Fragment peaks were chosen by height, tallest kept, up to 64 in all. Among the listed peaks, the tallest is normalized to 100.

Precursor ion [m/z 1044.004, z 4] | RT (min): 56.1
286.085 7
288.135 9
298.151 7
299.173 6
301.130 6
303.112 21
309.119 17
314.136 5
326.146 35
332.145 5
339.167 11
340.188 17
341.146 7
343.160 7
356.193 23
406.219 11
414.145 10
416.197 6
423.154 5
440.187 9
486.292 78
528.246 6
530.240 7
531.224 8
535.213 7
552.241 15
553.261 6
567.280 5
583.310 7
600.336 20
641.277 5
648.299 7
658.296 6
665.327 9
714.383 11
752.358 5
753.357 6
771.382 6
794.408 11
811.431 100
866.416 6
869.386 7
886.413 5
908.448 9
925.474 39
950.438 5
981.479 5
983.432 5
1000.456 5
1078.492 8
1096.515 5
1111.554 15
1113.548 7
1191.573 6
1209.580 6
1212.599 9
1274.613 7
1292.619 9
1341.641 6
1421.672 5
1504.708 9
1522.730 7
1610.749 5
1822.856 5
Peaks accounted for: 486.292 is y4+; 600.336 is y5+; 714.383 is y6+; 811.431 is y7+; 406.219 is y7++; 925.474 is y8+; 1111.554 is y9+; 1212.599 is y10+; 1341.641 is y11+; 356.193 is b3+; 530.240 is b4+; 658.296 is b5+; 771.382 is b6+; 886.413 is b7+; 1000.456 is b8+; 1113.548 is b9+; 583.310 is y5-NH3+; 794.408 is y7-NH3+; 908.448 is y8-NH3+; 339.167 is b3-NH3+; 641.277 is b5-NH3+; 869.386 is b7-NH3+; 983.432 is b8-NH3+; 1209.580 is b10-H2O+; 1522.730 is b13-H2O+; 288.135 is internal TW; 299.173 is internal INA; 301.130 is internal WN; 303.112 is internal QC[Propionamide]; 314.136 is internal TET-H2O; 326.146 is internal NPN; 332.145 is internal TET; 340.188 is internal LEP; 341.146 is internal NPE; 343.160 is internal LDN; 416.197 is internal C[Propionamide]QL; 440.187 is internal NPNN; 531.224 is internal C[Propionamide]QLD; 552.241 is internal PNNPE; 665.327 is internal PNNPEL
Assignment: LNQC[Propionamide]QLDNINALEPDHRVESEAGLTETWNPNNPELK
ID confidence: 0.40

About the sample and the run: Protein cleavage by trypsin. How were the ions fragmented? By HCD.